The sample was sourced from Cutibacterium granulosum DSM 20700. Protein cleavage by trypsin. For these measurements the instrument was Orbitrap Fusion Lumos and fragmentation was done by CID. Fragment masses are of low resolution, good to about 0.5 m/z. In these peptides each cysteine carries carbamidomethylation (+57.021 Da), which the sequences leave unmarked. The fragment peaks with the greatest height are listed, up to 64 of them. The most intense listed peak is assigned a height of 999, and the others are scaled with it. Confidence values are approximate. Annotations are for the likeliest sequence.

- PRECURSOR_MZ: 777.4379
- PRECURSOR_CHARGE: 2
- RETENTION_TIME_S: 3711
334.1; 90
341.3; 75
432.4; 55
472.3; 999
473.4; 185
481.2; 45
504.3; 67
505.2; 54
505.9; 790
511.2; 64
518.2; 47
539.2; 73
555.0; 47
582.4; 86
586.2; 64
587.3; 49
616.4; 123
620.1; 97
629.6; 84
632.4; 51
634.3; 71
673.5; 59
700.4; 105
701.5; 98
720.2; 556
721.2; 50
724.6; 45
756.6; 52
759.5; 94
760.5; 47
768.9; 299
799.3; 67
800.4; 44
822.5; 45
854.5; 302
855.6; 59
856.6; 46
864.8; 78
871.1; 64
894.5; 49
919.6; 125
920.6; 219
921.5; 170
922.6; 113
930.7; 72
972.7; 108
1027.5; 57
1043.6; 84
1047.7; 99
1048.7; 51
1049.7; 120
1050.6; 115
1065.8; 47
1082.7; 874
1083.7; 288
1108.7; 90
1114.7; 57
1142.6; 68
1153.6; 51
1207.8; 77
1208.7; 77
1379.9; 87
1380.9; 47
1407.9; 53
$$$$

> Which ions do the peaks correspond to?
472.3 = y4, 854.5 = y8, 505.9 = y9²⁺ +R, 720.2 = y13²⁺, 1082.7 = b10, 1153.6 = b11 +A, 1379.9 = b13 +LI, 1108.7 = y10-NH3, 1207.8 = y11-NH3, 700.4 = b6 or y6, 473.4 = y4 13C, 855.6 = y8 13C, 1083.7 = b10 13C, 1380.9 = b13 13C

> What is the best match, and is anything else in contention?
DLTVDRGPLDALIR
Est. probability: 0.99